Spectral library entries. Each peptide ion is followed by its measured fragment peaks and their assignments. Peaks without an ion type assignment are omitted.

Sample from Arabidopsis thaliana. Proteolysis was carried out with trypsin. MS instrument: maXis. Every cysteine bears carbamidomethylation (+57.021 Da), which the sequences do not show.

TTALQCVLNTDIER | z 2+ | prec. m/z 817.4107
515.280 100 [b(5)]
532.275 47 [y(4)]
633.316 48 [y(5)]
747.365 68 [y(6)]
860.444 78 [y(7)]
959.512 87 [y(8)]
1119.547 77 [y(9)]
1431.732 67 [y(12)]
Confidence: 99%